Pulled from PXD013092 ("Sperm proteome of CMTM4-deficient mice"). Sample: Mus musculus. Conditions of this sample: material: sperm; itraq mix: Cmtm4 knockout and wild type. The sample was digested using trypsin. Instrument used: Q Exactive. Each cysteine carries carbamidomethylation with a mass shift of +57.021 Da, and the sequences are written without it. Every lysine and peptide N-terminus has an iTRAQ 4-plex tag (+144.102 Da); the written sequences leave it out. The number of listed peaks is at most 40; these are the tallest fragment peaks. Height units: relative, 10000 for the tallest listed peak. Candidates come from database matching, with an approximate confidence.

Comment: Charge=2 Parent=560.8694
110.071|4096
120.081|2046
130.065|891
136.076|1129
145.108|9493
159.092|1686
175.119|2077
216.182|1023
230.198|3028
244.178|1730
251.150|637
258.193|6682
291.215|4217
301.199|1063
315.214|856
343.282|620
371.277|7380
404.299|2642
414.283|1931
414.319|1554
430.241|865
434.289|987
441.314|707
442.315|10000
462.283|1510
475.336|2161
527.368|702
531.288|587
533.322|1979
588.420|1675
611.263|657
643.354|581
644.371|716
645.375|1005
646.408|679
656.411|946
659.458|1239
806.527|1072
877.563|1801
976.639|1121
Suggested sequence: VAFALALK
Confidence in the match: high, 99%
Calculated monoisotopic mass: 1119.7260 Da | Share of listed intensity explained: 41% | Bonds covered: 7 of 7 | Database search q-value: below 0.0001 | Protein's organism: Mus musculus | Observed mass: 1119.724 Da
Peak annotations:
110.071|4096 unknown
120.081|2046 immonium F
130.065|891 unknown
136.076|1129 unknown
145.108|9493 tag ion
159.092|1686 unknown
175.119|2077 unknown
216.182|1023 a1
230.198|3028 unknown
244.178|1730 b1
251.150|637 unknown
258.193|6682 unknown
291.215|4217 y1
301.199|1063 unknown
315.214|856 b2
343.282|620 unknown
371.277|7380 unknown
404.299|2642 y2
414.283|1931 unknown
414.319|1554 unknown
430.241|865 unknown
434.289|987 a3
441.314|707 unknown
442.315|10000 unknown
462.283|1510 b3
475.336|2161 y3
527.368|702 unknown
531.288|587 unknown
533.322|1979 b4
588.420|1675 y4
611.263|657 unknown
643.354|581 unknown
644.371|716 unknown
645.375|1005 unknown
646.408|679 b5
656.411|946 unknown
659.458|1239 y5
806.527|1072 y6
877.563|1801 y7
976.639|1121 unknown